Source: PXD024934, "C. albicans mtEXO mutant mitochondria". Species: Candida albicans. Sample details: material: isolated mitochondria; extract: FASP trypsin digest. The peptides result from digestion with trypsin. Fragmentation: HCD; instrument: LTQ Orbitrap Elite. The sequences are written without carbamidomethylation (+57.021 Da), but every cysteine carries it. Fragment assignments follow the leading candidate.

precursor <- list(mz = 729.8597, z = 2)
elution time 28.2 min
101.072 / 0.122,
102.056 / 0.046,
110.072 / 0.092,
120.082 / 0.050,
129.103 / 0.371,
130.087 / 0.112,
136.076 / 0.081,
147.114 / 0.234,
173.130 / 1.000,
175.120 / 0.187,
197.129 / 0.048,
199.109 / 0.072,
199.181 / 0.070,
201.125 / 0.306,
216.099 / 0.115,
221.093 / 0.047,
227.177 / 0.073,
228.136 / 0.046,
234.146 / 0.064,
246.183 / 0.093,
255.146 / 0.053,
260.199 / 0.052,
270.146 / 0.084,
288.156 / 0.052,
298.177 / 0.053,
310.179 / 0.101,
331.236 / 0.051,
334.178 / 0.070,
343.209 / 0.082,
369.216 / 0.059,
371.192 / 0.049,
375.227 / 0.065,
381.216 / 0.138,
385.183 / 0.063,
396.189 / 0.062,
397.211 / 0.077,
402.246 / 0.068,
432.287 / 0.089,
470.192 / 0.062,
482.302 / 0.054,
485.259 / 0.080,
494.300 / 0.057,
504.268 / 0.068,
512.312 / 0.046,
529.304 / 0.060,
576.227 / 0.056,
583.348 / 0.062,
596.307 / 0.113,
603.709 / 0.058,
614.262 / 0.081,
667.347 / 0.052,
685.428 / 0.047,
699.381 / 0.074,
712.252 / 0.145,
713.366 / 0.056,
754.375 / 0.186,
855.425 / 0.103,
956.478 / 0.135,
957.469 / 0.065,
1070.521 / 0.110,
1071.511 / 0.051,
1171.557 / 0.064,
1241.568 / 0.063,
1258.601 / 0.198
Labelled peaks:
- y1, 147.11
- y2, 310.18
- y3, 381.22
- y5, 596.31
- y6, 667.35
- y7, 754.38
- y8, 855.43
- y9, 956.48
- y10, 1070.52
- y11, 1171.56
- y12, 1258.60
- b2, 201.13
- b3, 288.16
- y1-H2O, 129.10
- y1-NH3, 130.09
- y12-NH3, 1241.57
- b3-H2O, 270.15
- b4-H2O, 371.19
- a2, 173.13
- int(TN), 216.10
- imm Q, 101.07
- imm Y, 136.08
Best candidate: TVSTNTTSASQAYK
Conf.: 0.99
Theoretical neutral mass: 1457.6998 Da
Mass error: +3.5 ppm
Share of listed intensity explained: 57%
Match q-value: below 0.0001
Protein: Phosphatidylinositol 4,5-bisphosphate-binding protein (SLM2, A0A1D8PPT0)
Protein's organism: Candida albicans
Measured neutral mass: 1457.705 Da
Residues the ladder does not order: T1-V2, S10-Q11